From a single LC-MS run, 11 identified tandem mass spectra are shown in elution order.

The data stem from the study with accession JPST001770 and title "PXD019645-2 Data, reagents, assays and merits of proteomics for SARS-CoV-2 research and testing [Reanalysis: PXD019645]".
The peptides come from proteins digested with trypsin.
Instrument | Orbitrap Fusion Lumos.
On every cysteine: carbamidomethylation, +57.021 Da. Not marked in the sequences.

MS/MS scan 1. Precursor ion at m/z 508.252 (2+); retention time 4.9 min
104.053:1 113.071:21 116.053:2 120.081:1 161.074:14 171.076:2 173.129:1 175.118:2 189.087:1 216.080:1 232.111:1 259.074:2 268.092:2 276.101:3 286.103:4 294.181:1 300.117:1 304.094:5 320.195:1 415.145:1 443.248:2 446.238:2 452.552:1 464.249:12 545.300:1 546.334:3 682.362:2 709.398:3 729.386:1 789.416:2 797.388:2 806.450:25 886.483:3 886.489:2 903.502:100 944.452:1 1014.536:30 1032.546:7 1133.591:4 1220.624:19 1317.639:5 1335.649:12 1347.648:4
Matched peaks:
- y1 +R, 175.118
- y4 +EQL, 545.300
- y5 +H, 682.362
- y6 +D, 797.388
- y7 +F, 944.452
- immonium F, 120.081
Suggested sequence: AFDHEQLR
Certainty: highly likely, 90%
Modifications: none; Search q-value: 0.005; Neutral mass: 1014.489 Da; Order not shown by the fragments: E5-L7

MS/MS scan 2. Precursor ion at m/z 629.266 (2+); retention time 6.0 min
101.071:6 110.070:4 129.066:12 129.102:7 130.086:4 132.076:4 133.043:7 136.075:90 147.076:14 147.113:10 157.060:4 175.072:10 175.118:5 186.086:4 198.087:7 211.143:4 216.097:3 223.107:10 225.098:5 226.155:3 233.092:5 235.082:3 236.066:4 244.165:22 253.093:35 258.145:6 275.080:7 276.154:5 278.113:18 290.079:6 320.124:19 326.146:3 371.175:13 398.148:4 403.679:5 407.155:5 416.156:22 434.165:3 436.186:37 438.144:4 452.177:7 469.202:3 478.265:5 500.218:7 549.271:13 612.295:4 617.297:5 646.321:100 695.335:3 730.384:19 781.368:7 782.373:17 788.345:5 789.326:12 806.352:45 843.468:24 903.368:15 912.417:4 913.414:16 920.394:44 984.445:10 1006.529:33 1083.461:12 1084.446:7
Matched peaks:
- y1 +K, 147.113
- y2 +E, 276.154
- y3 +C, 436.186
- y4 +L, 549.271
- y5 +P, 646.321
- y6 +C, 806.352
- y6++, 403.679
- y7 +N, 920.394
- y8 +Y, 1083.461
- b2 +SS, 175.072
- b4 +YN, 452.177
- y1-H2O, 129.102
- y1-NH3, 130.086
- y2-H2O, 258.145
- y6-H2O, 788.345
- y6-NH3, 789.326
- y7-NH3, 903.368
- b2-H2O, 157.060
- b3-H2O, 320.124
- b4-H2O, 434.165
- a2, 147.076
- int PL, 211.143
- int NC, 275.080
- int YN, 278.113
- int CE, 290.079
- int CPL, 371.175
- int YNC, 438.144
- int PLCE, 500.218
- immonium C(cam), 133.043
- immonium Y, 136.075
Suggested sequence: SSYNCPLCEK
Certainty: almost certain, 99%
Modifications: only the fixed ones; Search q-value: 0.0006; Neutral mass: 1256.517 Da; Order not shown by the fragments: none
Probably mixed in: DHYILQQGER, 2+, precursor 629.81. Ions: y1 175.118, b2 253.093, b3 416.156, y5 617.297, y6 730.384, y7 843.468, y8 1006.529

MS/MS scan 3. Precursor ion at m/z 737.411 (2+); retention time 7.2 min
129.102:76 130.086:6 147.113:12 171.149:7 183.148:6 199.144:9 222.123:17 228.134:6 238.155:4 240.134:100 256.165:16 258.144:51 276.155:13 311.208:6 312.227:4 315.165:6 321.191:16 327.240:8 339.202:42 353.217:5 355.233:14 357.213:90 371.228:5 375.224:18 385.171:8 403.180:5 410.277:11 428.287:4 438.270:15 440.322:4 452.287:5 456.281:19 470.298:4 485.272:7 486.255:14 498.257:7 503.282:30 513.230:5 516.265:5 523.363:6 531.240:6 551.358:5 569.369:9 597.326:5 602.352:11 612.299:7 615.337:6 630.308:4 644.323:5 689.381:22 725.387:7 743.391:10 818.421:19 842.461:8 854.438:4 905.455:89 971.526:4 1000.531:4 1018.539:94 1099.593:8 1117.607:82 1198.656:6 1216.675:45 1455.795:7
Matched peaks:
- y1 +K, 147.113
- y2 +E, 276.155
- y3 +V, 375.224
- y4 +Q, 503.282
- y5 +V, 602.352
- y6 +S, 689.381
- y7 +E, 818.421
- y8 +S, 905.455
- y9 +L, 1018.539
- y10 +V, 1117.607
- y11 +V, 1216.675
- b2 +EK, 258.144
- b3 +V, 357.213
- b4 +V, 456.281
- b5 +L, 569.369
- b10, 1099.593
- b11 +V, 1198.656
- y1-H2O, 129.102
- y1-NH3, 130.086
- y4-H2O, 485.272
- y4-NH3, 486.255
- y9-H2O, 1000.531
- b2-H2O, 240.134
- b3-H2O, 339.202
- b4-H2O, 438.270
- b5-H2O, 551.358
- a4, 428.287
- int VV-CO, 171.149
- int VV, 199.144
- int VQ, 228.134
- int VVL, 312.227
- int SVQ, 315.165
- int KVV, 327.240
- int SESV, 403.180
- int KVVL, 440.322
Suggested sequence: EKVVLSESVQVEK
Certainty: almost certain, 99%
Modifications: none; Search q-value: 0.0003; Neutral mass: 1472.807 Da; Order not shown by the fragments: E1-K2

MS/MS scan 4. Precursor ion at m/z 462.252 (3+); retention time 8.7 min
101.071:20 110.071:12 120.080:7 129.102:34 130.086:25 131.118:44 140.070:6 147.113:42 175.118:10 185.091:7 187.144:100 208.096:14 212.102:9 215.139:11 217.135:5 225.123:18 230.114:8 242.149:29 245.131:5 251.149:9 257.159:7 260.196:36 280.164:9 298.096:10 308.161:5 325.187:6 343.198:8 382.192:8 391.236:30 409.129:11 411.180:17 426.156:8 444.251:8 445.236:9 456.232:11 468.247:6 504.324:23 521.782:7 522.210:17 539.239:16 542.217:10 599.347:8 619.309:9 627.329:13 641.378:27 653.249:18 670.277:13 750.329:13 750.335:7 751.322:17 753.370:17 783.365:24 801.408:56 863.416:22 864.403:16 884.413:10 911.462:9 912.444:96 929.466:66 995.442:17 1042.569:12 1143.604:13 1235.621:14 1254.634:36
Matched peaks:
- y1 +K, 147.113
- y2 +L, 260.196
- y3 +M, 391.236
- y4 +L, 504.324
- y5 +H, 641.378
- y6 +C, 801.408
- y7 +Q, 929.466
- y8++ +I, 521.782
- y9 +T, 1143.604
- b2 +IQ, 242.149
- b3 +T, 343.198
- y1-H2O, 129.102
- y1-NH3, 130.086
- y7-NH3, 912.444
- y10-NH3, 1254.634
- y10-H2O++, 627.329
- b2-NH3, 225.123
- b3-H2O, 325.187
- b7-H2O, 863.416
- b7-NH3, 864.403
- int TI-CO, 187.144
- int QT-H2O, 212.102
- int TI, 215.139
- int LM-CO, 217.135
- int QT, 230.114
- int LM, 245.131
- int HL, 251.149
- int CH, 298.096
- int HLM, 382.192
- int CHL, 411.180
- int QCH, 426.156
- int IQCH, 539.239
- int CHLM, 542.217
- immonium Q, 101.071
- immonium H, 110.071
Suggested sequence: IQTIQCHLMLK
Certainty: almost certain, 99%
Modifications: only the fixed ones; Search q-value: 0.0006; Neutral mass: 1383.734 Da; Order not shown by the fragments: I1-Q2

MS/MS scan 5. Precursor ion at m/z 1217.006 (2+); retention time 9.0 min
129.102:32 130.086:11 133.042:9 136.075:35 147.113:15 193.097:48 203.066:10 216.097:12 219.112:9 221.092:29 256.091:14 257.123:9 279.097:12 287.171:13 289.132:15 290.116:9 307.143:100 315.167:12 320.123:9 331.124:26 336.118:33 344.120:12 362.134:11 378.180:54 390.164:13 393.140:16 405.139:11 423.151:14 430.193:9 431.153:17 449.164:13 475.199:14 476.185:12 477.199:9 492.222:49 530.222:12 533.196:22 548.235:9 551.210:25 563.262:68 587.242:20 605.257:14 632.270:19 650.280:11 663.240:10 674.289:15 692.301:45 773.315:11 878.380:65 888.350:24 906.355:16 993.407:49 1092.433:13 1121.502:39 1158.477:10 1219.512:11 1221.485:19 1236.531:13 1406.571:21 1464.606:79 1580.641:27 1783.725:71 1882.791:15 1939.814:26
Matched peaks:
- y1 +K, 147.113
- y2 +C, 307.143
- y3 +A, 378.180
- y4 +N, 492.222
- y5 +A, 563.262
- y6 +E, 692.301
- y7 +W, 878.380
- y8 +D, 993.407
- y9 +K, 1121.502
- y10 +D, 1236.531
- y13 +GGN, 1464.606
- y16 +GFD, 1783.725
- y17 +V, 1882.791
- y18 +G, 1939.814
- b2 +GY, 221.092
- b3 +D, 336.118
- b4 +S, 423.151
- b6 +AG, 551.210
- b7 +V, 650.280
- y1-H2O, 129.102
- y1-NH3, 130.086
- y2-H2O, 289.132
- y2-NH3, 290.116
- y4-NH3, 475.199
- y6-H2O, 674.289
- y10-NH3, 1219.512
- b4-H2O, 405.139
- b6-H2O, 533.196
- b7-H2O, 632.270
- a2, 193.097
- int DS, 203.066
- int SAG, 216.097
- int ANA, 257.123
- int YD, 279.097
- int SAGV, 315.167
- int GFD, 320.123
- int DSAG, 331.124
- int DGGN, 344.120
- int DWE, 431.153
- immonium C(cam), 133.042
- immonium Y, 136.075
Suggested sequence: GYDSAGVGFDGGNDKDWEANACK
Certainty: almost certain, 99%
Modifications: only the fixed ones; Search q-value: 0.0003; Neutral mass: 2431.997 Da; Order not shown by the fragments: G1-Y2, G8-D10, G11-N13

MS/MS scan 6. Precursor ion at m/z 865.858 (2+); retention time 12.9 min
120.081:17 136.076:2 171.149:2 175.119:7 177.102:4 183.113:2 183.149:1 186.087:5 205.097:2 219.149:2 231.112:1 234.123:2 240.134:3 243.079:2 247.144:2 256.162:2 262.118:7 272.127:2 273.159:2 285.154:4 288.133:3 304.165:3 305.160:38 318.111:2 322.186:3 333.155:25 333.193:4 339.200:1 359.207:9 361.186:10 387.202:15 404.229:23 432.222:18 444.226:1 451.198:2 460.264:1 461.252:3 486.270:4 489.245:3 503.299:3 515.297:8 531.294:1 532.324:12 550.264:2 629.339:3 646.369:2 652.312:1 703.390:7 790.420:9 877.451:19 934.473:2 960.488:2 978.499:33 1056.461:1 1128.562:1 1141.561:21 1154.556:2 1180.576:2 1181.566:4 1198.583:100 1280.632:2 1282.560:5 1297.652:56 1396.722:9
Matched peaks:
- y1 +R, 175.119
- y8, 1056.461
- y10 +PE, 1282.560
- b3 +EMG, 318.111
- b2-H2O, 243.079
- immonium Y, 136.076
Suggested sequence: EMGMPELDEYTMER
Certainty: highly likely, 90%
Modifications: none; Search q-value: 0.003; Neutral mass: 1729.701 Da; Order not shown by the fragments: E1-G3, P5-E6, L7-E13

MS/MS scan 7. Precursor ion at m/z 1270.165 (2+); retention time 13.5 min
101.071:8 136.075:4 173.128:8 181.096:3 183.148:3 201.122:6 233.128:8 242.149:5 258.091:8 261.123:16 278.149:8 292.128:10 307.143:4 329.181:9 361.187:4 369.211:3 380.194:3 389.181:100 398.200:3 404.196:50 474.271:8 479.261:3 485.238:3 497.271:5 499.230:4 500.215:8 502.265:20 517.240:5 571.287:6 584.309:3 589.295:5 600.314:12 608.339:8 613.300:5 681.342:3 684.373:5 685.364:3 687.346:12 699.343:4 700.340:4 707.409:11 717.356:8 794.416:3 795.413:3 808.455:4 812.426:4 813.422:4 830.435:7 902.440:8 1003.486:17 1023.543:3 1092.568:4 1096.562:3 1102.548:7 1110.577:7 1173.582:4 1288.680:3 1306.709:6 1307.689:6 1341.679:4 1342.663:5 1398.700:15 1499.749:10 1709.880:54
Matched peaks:
- y2 +CK, 307.143
- y3 +P, 404.196
- y5 +PV, 600.314
- y6 +S, 687.346
- y8 +SQ, 902.440
- y9 +T, 1003.486
- y10 +V, 1102.548
- y11 +A, 1173.582
- y13 +PA, 1341.679
- y14 +G, 1398.700
- y15 +T, 1499.749
- y17 +PI, 1709.880
- b2 +SI, 201.122
- b3 +Q, 329.181
- b5 +PY, 589.295
- b6 +Q, 717.356
- b7 +I, 830.435
- b5-H2O, 571.287
- b6-H2O, 699.343
- b7-H2O, 812.426
- b7-NH3, 813.422
- b9-NH3, 1023.543
- a2, 173.128
- int PY-CO, 233.128
- int IQ, 242.149
- int PC, 258.091
- int PY, 261.123
- int YQ, 292.128
- int PITG, 369.211
- int QPY, 389.181
- int IQPY, 502.265
- int QPYQ, 517.240
- immonium Q, 101.071
- immonium Y, 136.075
Suggested sequence: SIQPYQIPITGPAAVTSQSPVPCK
Certainty: almost certain, 99%
Modifications: only the fixed ones; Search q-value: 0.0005; Neutral mass: 2538.315 Da; Order not shown by the fragments: S1-I2, P4-Y5, P8-I9, P12-A13, S17-Q18, P20-V21, C23-K24

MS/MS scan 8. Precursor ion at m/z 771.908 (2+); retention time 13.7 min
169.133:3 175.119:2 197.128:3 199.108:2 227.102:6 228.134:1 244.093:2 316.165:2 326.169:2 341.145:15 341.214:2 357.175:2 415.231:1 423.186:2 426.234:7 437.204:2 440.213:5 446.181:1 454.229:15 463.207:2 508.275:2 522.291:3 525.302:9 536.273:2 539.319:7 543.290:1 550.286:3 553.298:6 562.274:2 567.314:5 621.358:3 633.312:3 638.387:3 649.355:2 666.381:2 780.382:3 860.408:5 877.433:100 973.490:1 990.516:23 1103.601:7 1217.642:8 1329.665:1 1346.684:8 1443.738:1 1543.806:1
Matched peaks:
- y1 +R, 175.119
- y3 +QC, 463.207
- y4 +V, 562.274
- y5 +A, 633.312
- y6 +F, 780.382
- y7 +P, 877.433
- y8 +L, 990.516
- y9 +L, 1103.601
- y10 +N, 1217.642
- y11 +E, 1346.684
- y12 +P, 1443.738
- b2 +VP, 197.128
- b3 +E, 326.169
- b4 +N, 440.213
- b5 +L, 553.298
- b6 +L, 666.381
- y3-NH3, 446.181
- y7-NH3, 860.408
- y8-NH3, 973.490
- y11-NH3, 1329.665
- b4-NH3, 423.186
- b5-NH3, 536.273
- b6-NH3, 649.355
- a2, 169.133
- a5, 525.302
- a6, 638.387
- int PE-CO, 199.108
- int PE, 227.102
- int NL, 228.134
- int EN, 244.093
- int PFA, 316.165
- int PEN, 341.145
- int ENL, 357.175
- int PFAV, 415.231
- int PENL, 454.229
- int PFAVQ, 543.290
- int PENLL, 567.314
Suggested sequence: VPENLLPFAVQCR
Certainty: almost certain, 99%
Modifications: only the fixed ones; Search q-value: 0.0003; Neutral mass: 1541.801 Da; Order not shown by the fragments: Q11-C12

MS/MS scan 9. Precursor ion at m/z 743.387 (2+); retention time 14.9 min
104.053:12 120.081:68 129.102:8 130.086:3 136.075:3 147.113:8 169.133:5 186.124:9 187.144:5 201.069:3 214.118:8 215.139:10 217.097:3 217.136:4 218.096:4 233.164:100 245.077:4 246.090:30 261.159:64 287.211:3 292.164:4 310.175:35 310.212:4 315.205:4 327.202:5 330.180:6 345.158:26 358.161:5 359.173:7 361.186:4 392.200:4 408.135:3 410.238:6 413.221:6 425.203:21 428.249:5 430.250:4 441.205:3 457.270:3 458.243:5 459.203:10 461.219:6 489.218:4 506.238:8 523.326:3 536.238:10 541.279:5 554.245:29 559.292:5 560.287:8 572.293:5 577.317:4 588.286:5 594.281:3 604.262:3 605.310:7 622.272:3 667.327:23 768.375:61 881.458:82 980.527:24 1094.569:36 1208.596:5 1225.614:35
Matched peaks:
- y1 +K, 147.113
- y2 +Y, 310.175
- y3 +D, 425.203
- y4 +E, 554.245
- y5 +I, 667.327
- y6 +T, 768.375
- y7 +I, 881.458
- y8 +V, 980.527
- y9 +N, 1094.569
- y10 +M, 1225.614
- b2 +FL, 261.159
- b3 +M, 392.200
- b4 +N, 506.238
- b5 +V, 605.310
- y1-H2O, 129.102
- y1-NH3, 130.086
- y2-H2O, 292.164
- y4-H2O, 536.238
- b4-NH3, 489.218
- b5-NH3, 588.286
- a2, 233.164
- a5, 577.317
- int NV-CO, 186.124
- int IT-CO, 187.144
- int NV, 214.118
- int IT, 215.139
- int MN-CO, 218.096
- int ED, 245.077
- int MN, 246.090
- int NVI, 327.202
- int MNV, 345.158
- int IED, 358.161
- int LMN, 359.173
- int NVIT, 428.249
- int LMNV, 458.243
- immonium M, 104.053
- immonium F, 120.081
- immonium Y, 136.075
Suggested sequence: FLMNVITIEDYK
Certainty: almost certain, 99%
Modifications: none; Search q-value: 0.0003; Neutral mass: 1484.759 Da; Order not shown by the fragments: F1-L2

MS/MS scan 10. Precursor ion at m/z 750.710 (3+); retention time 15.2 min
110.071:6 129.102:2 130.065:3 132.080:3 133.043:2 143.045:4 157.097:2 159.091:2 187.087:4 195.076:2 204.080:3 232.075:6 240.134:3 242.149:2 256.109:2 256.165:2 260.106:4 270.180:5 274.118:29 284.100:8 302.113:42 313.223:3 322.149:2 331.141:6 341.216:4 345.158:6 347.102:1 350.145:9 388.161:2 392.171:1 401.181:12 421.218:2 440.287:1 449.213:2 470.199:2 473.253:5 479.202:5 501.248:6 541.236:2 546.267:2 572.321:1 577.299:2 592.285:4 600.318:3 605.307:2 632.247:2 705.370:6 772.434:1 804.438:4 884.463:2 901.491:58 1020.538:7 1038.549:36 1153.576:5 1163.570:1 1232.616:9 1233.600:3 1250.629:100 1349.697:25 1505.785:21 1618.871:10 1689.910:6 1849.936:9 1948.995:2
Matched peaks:
- y3 +GCR, 392.171
- y4 +S, 479.202
- y5 +L, 592.285
- y6 +L, 705.370
- y7 +V, 804.438
- y8 +P, 901.491
- y9 +H, 1038.549
- y10 +D, 1153.576
- y11 +P, 1250.629
- y12 +V, 1349.697
- y14 +GV, 1505.785
- y15 +L, 1618.871
- y16 +A, 1689.910
- y17 +C, 1849.936
- y18 +V, 1948.995
- b2 +DW, 302.113
- b3 +V, 401.181
- b5 +CA, 632.247
- y8-NH3, 884.463
- y9-H2O, 1020.538
- y11-H2O, 1232.616
- y11-NH3, 1233.600
- b2-H2O, 284.100
- a2, 274.118
- int GV-CO, 129.102
- int GV, 157.097
- int CA-CO, 204.080
- int CA, 232.075
- int ALG, 242.149
- int GVV, 256.165
- int VC, 260.106
- int LGV, 270.180
- int VCA, 331.141
- int ALGV, 341.216
- int CAL, 345.158
- int PDH, 350.145
- int VPDH, 449.213
- int PDHPV, 546.267
- immonium H, 110.071
- immonium C(cam), 133.043
- immonium W, 159.091
Suggested sequence: DWVCALGVVPDHPVLLSGCR
Certainty: almost certain, 99%
Modifications: only the fixed ones; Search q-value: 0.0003; Neutral mass: 2249.108 Da; Order not shown by the fragments: D1-W2, G7-V8, G18-R20

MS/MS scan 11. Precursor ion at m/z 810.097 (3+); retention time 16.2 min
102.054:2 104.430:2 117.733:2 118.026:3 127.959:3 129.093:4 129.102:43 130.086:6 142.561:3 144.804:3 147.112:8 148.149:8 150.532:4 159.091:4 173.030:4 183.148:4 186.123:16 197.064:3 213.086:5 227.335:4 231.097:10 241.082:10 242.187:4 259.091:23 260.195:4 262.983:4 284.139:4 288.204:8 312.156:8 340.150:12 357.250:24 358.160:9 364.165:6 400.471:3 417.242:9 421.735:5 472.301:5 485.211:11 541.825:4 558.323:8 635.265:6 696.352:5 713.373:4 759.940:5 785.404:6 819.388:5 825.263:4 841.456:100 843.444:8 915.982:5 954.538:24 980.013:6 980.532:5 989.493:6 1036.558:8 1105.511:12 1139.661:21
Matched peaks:
- y1 +K, 147.112
- y2 +L, 260.195
- y3 +P, 357.250
- y5 +SN, 558.323
- y7 +PW, 841.456
- y8 +L, 954.538
- y9++ +K, 541.825
- y10 +G, 1139.661
- b2 +EE, 259.091
- b3 +V, 358.160
- b9, 1105.511
- y1-H2O, 129.102
- y1-NH3, 130.086
- y2-H2O, 242.187
- b2-H2O, 241.082
- b3-H2O, 340.150
- b6-H2O, 696.352
- b14-H2O++, 785.404
- a1, 102.054
- a2, 231.097
- int GK, 186.123
- int PW, 284.139
- int PWSN, 485.211
- immonium W, 159.091
Suggested sequence: EEVLKDFEDLAGKLPWSNPLK
Certainty: almost certain, 99%
Modifications: none; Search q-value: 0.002; Neutral mass: 2427.269 Da; Order not shown by the fragments: L4-D9, L10-A11, P15-W16, S17-N18